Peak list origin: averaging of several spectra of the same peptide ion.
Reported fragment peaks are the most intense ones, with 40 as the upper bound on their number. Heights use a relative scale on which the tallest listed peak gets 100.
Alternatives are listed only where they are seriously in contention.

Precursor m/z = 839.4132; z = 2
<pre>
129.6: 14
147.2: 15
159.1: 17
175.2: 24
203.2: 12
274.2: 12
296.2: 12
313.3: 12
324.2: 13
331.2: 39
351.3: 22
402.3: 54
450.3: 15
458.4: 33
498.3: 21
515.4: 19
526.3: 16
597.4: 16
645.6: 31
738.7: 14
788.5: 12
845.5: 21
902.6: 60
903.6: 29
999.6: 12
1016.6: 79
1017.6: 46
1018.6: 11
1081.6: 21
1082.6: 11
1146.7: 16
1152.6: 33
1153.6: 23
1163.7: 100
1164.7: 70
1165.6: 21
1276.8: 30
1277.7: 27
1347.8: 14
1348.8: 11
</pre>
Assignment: SDQALFNGGSQDALVR - almost certain
Mods: none | Formula: C70H112N22O26 | Calculated mass: 1676.8118 Da | Cleavages seen: 10 of 15
Assigned peaks:
m/z 175.2: y_1 or a_2
m/z 203.2: b_2
m/z 274.2: y_2
m/z 313.3: b_3-H2O
m/z 331.2: b_3
m/z 402.3: b_4
m/z 458.4: y_4
m/z 498.3: b_5-NH3
m/z 515.4: b_5
m/z 738.7: y_14(2+)
m/z 788.5: y_7
m/z 845.5: y_8
m/z 902.6: y_9
m/z 903.6: y_9+i
m/z 999.6: y_10-NH3
m/z 1016.6: y_10
m/z 1017.6: y_10+i
m/z 1146.7: y_11-NH3
m/z 1163.7: y_11
m/z 1164.7: y_11+i
m/z 1276.8: y_12
m/z 1277.7: y_12+i
m/z 1347.8: y_13
m/z 1348.8: y_13+i

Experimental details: Taxonomy: Zea mays. Fragment ions were generated by HCD. Fragments were measured at unit resolution, so match them within 0.5 m/z.